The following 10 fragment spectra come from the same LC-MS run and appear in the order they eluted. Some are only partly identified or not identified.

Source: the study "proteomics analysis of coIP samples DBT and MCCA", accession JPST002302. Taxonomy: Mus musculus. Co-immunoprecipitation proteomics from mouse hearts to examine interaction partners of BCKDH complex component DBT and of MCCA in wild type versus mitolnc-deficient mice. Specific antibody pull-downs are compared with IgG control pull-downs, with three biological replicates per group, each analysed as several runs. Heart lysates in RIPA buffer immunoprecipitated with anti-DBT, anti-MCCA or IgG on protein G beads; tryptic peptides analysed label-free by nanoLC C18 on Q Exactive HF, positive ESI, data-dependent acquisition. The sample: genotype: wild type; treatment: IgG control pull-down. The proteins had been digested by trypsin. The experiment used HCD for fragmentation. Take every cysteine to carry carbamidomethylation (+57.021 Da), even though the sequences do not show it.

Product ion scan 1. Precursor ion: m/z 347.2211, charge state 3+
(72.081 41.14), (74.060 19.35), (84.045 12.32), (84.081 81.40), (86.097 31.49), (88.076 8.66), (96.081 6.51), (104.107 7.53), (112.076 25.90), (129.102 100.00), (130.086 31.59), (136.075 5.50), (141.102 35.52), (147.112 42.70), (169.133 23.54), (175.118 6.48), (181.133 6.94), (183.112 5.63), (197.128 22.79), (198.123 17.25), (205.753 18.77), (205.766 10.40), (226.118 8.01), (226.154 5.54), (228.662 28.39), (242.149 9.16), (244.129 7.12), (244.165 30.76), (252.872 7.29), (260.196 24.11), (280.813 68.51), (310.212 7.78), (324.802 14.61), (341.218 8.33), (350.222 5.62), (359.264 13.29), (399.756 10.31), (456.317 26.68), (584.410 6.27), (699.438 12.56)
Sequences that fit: {"QITQLPVIK": 0.85, "none of these": 0.15}
Intensity explained: 57%
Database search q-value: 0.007
What each peak is: Imm-V = 72.081; y1++ = 74.060; Imm-Q-NH3 = 84.045; Imm-K-NH3 = 84.081; Imm-L/I = 86.097; y1-H2O = 129.102; y1-NH3 = 130.086; y1 = 147.112; y4++ = 228.662; b2 = 242.149; y2 = 260.196; LPV internal = 310.212; parent-H2O+++ = 341.218; y3 = 359.264; y7++ = 399.756; y4 = 456.317

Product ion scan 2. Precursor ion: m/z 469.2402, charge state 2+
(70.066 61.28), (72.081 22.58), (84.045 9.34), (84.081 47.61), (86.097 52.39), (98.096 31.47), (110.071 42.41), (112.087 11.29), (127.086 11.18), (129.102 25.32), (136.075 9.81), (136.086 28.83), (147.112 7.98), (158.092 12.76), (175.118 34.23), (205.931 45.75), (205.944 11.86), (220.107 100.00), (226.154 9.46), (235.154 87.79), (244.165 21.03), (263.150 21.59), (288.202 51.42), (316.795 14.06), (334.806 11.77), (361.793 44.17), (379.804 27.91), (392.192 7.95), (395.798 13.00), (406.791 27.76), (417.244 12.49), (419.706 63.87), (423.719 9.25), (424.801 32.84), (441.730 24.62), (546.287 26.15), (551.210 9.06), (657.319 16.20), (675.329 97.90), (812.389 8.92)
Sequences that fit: no reliable match

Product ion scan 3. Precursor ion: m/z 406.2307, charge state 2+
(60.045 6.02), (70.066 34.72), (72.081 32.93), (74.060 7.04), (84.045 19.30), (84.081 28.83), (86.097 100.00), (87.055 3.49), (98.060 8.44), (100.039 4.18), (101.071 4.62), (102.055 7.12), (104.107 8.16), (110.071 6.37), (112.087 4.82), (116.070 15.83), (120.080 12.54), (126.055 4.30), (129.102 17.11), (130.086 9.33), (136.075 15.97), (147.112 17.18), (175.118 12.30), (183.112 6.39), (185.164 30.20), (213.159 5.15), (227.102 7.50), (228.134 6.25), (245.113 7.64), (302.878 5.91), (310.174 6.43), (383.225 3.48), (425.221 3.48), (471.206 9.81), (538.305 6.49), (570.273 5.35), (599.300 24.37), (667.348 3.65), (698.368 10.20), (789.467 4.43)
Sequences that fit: {"IVTSTYK": 0.70, "none of these": 0.30}
What each peak is: Imm-S = 60.045; Imm-V = 72.081; Imm-T = 74.060; Imm-K-NH3 = 84.081; Imm-L/I = 86.097; y1-H2O = 129.102; y1-NH3 = 130.086; Imm-Y = 136.075; y1 = 147.112; a2 = 185.164; b2 = 213.159; y2 = 310.174; b4-H2O = 383.225; y5 = 599.300; y6 = 698.368

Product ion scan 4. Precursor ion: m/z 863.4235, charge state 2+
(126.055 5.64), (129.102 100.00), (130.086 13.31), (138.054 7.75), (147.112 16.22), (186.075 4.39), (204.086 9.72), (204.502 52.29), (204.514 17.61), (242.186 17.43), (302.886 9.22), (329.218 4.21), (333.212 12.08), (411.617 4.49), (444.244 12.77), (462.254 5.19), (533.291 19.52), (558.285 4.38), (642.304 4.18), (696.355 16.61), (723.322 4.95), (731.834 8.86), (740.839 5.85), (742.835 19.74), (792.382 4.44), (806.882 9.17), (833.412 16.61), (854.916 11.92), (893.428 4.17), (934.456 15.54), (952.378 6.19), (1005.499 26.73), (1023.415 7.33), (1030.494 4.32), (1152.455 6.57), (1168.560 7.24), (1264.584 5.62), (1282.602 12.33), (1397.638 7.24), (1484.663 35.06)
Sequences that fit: {"LKSDNYATHYAESVK": 0.99}
Intensity explained: 75%
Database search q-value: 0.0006
What each peak is: y1-H2O = 129.102; y1-NH3 = 130.086; y1 = 147.112; b2 = 242.186; b3 = 329.218; y3 = 333.212; b4 = 444.244; y4 = 462.254; y5 = 533.291; b5 = 558.285; y6 = 696.355; b13-H2O++ = 731.834; b13++ = 740.839; y13++ = 742.835; b7 = 792.382; y14++ = 806.882; y7 = 833.412; parent-NH3++ = 854.916; b8 = 893.428; y8 = 934.456; y9 = 1005.499; b9 = 1030.494; y10 = 1168.560; b11 = 1264.584; y11 = 1282.602; y12 = 1397.638; y13 = 1484.663

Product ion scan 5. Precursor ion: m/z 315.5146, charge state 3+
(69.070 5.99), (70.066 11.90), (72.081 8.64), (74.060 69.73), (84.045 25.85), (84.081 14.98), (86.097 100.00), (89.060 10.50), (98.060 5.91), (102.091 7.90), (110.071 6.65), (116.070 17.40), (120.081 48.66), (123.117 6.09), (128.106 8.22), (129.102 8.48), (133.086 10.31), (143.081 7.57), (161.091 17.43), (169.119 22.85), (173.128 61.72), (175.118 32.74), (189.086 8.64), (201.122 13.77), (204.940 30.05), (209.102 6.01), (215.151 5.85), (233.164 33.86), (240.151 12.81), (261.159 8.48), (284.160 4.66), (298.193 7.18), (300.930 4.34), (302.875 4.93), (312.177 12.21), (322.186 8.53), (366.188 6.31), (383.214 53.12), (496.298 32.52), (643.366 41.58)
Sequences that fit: {"TSIFIAHR": 0.99}
Intensity explained: 70%
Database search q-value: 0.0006
What each peak is: a1 = 74.060; Imm-L/I = 86.097; Imm-H = 110.071; Imm-F = 120.081; a2 = 161.091; SI-CO internal = 173.128; y1 = 175.118; b2 = 189.086; SI internal = 201.122; AH internal = 209.102; IF-CO internal = 233.164; IF internal = 261.159; b3-H2O = 284.160; y2 = 312.177; y5++ = 322.186; y3-NH3 = 366.188; y3 = 383.214; y4 = 496.298; y5 = 643.366

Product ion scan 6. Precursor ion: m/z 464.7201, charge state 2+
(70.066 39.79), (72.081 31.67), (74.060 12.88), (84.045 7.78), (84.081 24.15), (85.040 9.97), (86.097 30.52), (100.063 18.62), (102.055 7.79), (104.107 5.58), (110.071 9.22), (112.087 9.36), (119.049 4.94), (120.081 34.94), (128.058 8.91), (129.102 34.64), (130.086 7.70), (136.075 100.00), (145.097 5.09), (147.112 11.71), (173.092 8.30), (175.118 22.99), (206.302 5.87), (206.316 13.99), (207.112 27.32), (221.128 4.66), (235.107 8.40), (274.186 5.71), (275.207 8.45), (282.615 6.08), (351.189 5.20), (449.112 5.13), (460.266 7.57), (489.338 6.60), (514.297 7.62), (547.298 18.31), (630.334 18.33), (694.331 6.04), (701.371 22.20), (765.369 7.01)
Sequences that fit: {"YAM(ox)SWVR": 0.99}
Intensity explained: 45%
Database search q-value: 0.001
What each peak is: Imm-V = 72.081; Imm-R-NH3 = 112.087; Imm-Y = 136.075; y1 = 175.118; a2 = 207.112; b2 = 235.107; y2 = 274.186; y3 = 460.266; y4 = 547.298; y5-CH4SO = 630.334; y5 = 694.331; y6-CH4SO = 701.371; y6 = 765.369

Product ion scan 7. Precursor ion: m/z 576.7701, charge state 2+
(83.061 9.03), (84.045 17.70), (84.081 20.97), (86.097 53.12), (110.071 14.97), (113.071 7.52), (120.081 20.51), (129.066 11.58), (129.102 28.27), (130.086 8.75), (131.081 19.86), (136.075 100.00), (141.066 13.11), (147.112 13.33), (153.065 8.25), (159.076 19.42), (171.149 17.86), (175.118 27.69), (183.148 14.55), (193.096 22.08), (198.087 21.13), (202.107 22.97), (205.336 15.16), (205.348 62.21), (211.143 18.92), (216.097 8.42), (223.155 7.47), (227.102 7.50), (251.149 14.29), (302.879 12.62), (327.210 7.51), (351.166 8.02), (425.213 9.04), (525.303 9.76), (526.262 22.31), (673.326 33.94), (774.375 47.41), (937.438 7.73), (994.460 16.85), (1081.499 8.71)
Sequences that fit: {"ASGYTFTSYR": 0.99}
Intensity explained: 46%
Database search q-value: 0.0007
What each peak is: Imm-F = 120.081; a2 = 131.081; Imm-Y = 136.075; b2-H2O = 141.066; b2 = 159.076; y1 = 175.118; b3-H2O = 198.087; b3 = 216.097; y3 = 425.213; y4 = 526.262; y5 = 673.326; y6 = 774.375; y7 = 937.438; y8 = 994.460; y9 = 1081.499

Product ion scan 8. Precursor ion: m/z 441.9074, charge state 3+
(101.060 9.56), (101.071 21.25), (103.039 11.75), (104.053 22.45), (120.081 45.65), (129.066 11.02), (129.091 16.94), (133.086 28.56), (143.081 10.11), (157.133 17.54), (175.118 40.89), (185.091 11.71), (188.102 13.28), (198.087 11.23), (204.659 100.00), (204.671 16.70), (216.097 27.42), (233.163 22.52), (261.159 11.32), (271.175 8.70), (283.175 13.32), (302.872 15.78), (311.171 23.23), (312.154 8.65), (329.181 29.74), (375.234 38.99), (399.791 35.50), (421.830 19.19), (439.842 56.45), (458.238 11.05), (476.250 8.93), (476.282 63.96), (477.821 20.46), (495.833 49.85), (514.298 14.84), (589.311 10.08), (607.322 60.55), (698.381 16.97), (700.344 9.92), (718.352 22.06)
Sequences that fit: {"NTLFLQMTSLR": 0.99}
Intensity explained: 51%
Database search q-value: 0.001
What each peak is: Imm-Q = 101.071; Imm-M = 104.053; Imm-F = 120.081; y1 = 175.118; a2 = 188.102; b2-H2O = 198.087; b2 = 216.097; LF-CO internal = 233.163; LF internal = 261.159; y2-NH3 = 271.175; b3-H2O = 311.171; b3-NH3 = 312.154; b3 = 329.181; y3 = 375.234; b4-H2O = 458.238; b4 = 476.250; y4 = 476.282; y5-H2O = 589.311; y5 = 607.322; y6-NH3 = 718.352

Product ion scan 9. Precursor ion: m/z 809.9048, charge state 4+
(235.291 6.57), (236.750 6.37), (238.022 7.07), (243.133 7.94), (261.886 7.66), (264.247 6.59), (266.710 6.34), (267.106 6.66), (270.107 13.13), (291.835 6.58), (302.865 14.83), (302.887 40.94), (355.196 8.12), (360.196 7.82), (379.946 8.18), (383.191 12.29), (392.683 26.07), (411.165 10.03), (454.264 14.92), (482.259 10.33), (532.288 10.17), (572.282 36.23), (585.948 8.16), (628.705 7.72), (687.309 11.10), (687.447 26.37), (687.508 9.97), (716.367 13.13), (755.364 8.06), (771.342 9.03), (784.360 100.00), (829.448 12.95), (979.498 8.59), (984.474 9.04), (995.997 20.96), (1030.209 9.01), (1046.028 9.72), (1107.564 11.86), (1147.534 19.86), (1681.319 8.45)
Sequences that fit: {"VPDGLPSALEQLYLEHNNVYTVPDSYFR": 0.90}
Intensity explained: 55%
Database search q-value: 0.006
What each peak is: LE internal = 243.133; EH internal = 267.106; PDG internal = 270.107; GLPS internal = 355.196; PDGL internal = 383.191; y6++ = 392.683; a5 = 454.264; b5 = 482.259; y4 = 572.282; y5 = 687.309; y6 = 784.360; b10 = 979.498; y8 = 984.474; b18++ = 995.997; b11 = 1107.564; y9 = 1147.534

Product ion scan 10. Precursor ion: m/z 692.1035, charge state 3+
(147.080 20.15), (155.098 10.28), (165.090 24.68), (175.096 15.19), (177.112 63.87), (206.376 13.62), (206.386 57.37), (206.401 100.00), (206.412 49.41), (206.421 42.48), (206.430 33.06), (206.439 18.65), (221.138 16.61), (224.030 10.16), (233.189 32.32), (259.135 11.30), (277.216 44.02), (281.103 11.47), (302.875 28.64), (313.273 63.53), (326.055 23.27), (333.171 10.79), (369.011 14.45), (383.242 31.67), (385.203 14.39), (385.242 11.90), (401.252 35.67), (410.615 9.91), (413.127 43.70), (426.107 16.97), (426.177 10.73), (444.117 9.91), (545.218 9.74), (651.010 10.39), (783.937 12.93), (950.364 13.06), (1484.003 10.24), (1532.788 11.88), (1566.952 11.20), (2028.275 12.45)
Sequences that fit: unidentified